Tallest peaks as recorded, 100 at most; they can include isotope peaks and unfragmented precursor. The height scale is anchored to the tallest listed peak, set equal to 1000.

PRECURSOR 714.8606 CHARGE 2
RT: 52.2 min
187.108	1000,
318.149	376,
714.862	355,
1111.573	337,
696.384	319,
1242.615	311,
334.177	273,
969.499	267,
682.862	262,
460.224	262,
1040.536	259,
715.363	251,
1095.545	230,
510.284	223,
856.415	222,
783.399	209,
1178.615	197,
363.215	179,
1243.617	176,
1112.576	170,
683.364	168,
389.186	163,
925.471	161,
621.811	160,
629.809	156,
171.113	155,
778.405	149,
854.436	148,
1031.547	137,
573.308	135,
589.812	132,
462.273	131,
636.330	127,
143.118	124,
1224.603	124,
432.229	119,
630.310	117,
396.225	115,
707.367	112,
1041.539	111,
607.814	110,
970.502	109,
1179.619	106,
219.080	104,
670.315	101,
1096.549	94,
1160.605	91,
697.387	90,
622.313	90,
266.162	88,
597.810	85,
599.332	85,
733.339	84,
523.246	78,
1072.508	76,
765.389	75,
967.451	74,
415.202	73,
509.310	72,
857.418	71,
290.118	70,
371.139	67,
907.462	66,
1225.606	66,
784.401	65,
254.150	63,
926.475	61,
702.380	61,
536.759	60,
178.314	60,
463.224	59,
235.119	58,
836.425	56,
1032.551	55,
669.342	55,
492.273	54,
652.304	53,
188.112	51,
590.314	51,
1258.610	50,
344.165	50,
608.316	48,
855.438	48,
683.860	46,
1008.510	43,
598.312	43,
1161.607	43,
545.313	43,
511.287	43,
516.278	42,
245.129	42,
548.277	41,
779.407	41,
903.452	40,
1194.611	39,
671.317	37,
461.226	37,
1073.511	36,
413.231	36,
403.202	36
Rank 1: GLM[Oxidation]AALC[Carbamidomethyl]PHKFPA
ID confidence: high
Chemical formula: C64H101N17O16S2; Calculated mass: 1427.7054 Da; Error: +0.9 ppm; Intensity explained: 78%; Bonds covered: 10 of 12; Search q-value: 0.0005; From protein: Monocyte differentiation antigen CD14 (CD14, P08571); Protein positions: 211-223; Organism: Homo sapiens
Peaks accounted for: 143.118 a2, 171.113 b2, 187.108 y2, 188.112 y2 M+1, 219.080 internal M[Oxidation]A, 235.119 internal PH, 245.129 internal FP, 254.150 b3-CH4SO, 266.162 internal HK, 290.118 internal M[Oxidation]AA, 318.149 b3, 334.177 y3, 363.215 internal PHK, 389.186 b4, 396.225 b5-CH4SO, 403.202 internal LM[Oxidation]AA, 413.231 internal HKF, 432.229 a5, 460.224 b5, 461.226 b5 M+1, 462.273 y4, 509.310 b6-CH4SO, 510.284 internal PHKF, 511.287 internal PHKF M+1, 523.246 internal C[Carbamidomethyl]PHK, 545.313 a6, 548.277 b10 2+, 573.308 b6, 597.810 y11-CH4SO 2+, 598.312 y11-CH4SO 2+ M+1, 599.332 y5, 621.811 b11 2+, 622.313 b11 2+ M+1, 629.809 y11 2+, 630.310 y11 2+ M+1, 669.342 b7-CH4SO, 682.862 parent-CH4SO 2+, 683.364 parent-CH4SO 2+ M+1, 683.860 parent-CH4SO 2+ M+2, 696.384 y6, 697.387 y6 M+1, 714.862 parent 2+, 715.363 parent 2+ M+1, 733.339 b7, 856.415 y7, 857.418 y7 M+1, 903.452 b9-CH4SO, 967.451 b9, 969.499 y8, 970.502 y8 M+1, 1031.547 b10-CH4SO, 1032.551 b10-CH4SO M+1, 1040.536 y9, 1041.539 y9 M+1, 1095.545 b10, 1096.549 b10 M+1, 1111.573 y10, 1112.576 y10 M+1, 1178.615 b11-CH4SO, 1179.619 b11-CH4SO M+1, 1194.611 y11-CH4SO, 1224.603 b11-H2O, 1225.606 b11-H2O M+1, 1242.615 b11, 1243.617 b11 M+1, 1258.610 y11

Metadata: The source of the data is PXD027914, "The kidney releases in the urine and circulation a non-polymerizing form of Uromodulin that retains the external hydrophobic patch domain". Biological source: Homo sapiens. Conditions of this sample: method: Orbitrap Fusion Lumos, trypsin digest, EThcD. The protease here was trypsin. Ion dissociation was performed by HCD.